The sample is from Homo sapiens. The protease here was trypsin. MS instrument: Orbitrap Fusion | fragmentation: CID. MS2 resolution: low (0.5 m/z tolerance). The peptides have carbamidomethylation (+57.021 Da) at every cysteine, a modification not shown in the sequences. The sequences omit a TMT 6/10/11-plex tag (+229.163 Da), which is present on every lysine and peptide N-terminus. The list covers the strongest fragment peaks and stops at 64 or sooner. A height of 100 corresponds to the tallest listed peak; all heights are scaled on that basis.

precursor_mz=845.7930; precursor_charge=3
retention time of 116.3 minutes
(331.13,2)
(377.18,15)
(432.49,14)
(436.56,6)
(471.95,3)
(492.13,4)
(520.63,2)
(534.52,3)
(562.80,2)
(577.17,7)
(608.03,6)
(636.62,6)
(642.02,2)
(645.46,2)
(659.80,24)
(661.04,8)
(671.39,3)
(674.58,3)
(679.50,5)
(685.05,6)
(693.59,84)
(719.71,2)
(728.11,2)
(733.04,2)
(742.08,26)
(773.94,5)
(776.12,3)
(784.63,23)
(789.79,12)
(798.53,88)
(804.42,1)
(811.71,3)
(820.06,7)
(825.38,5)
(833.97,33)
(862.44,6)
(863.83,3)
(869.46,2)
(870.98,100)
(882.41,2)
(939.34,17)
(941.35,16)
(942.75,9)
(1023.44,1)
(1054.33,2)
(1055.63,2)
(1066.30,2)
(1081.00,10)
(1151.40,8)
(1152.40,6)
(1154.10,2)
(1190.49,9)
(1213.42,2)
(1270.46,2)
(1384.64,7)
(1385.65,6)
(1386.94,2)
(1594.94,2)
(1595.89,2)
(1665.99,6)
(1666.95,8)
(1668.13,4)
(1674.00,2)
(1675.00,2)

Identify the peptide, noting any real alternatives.
CKDGFFGNPLAPNPADK
Estimated confidence: 99%

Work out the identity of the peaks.
941.35	y7
862.44	b3
1384.64	b8
1594.94	b10
1665.99	b11
939.34	b13++
1081.00	b16++
789.79	b10-NH3++
1385.65	b8 isotope
1595.89	b10 isotope
1666.95	b11 isotope

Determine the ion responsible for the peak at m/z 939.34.
The ion observed at m/z 939.34 is b13++. It represents the first 13 residues (CKDGFFGNPLAPN), charge 2+.

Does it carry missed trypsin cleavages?
1 missed, following K2.